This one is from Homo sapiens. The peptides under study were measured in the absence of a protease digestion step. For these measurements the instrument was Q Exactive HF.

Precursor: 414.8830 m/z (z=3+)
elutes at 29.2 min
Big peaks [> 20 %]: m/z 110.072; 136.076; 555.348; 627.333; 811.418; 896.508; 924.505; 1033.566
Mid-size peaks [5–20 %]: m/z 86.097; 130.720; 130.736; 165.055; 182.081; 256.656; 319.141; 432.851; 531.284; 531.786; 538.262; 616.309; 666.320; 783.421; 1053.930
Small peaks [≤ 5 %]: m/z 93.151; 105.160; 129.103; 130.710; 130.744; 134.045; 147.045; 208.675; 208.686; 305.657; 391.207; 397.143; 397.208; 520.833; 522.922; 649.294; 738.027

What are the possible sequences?
AQRRDPSIHY
Chance of being right: 99%
Other possibilities: nothing close

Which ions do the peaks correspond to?
imm. L/I at 86.097; imm. H at 110.072; imm. Y at 136.076; y1 at 182.081; b4 2+ at 256.656; b5-NH3 2+ at 305.657; y2 at 319.141; y9 3+ at 391.207; b7-H2O 2+ at 397.208; b9 2+ at 531.284; y5 at 616.309; b5 at 627.333; a7 at 783.421; b7 at 811.418; a8 at 896.508; b8 at 924.505